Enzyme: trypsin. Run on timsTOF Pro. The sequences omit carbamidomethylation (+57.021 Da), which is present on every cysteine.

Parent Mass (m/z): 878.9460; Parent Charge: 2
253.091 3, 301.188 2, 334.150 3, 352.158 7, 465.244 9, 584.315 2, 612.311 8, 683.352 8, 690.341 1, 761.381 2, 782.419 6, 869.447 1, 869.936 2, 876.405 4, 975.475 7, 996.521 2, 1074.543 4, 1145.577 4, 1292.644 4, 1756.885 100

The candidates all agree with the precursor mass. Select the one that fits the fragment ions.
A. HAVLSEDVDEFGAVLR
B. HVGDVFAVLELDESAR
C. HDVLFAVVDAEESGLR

C, peptide HDVLFAVVDAEESGLR.

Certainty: 99%
Peak identities: 253.091 [b2]; 334.150 [b3-H2O]; 352.158 [b3]; 465.244 [b4]; 584.315 [a5]; 612.311 [b5]; 683.352 [b6]; 690.341 [y6]; 761.381 [y7]; 782.419 [b7]; 869.936 [prec-H2O++]; 876.405 [y8]; 975.475 [y9]; 996.521 [b9]; 1074.543 [y10]; 1145.577 [y11]; 1292.644 [y12]; 1756.885 [prec]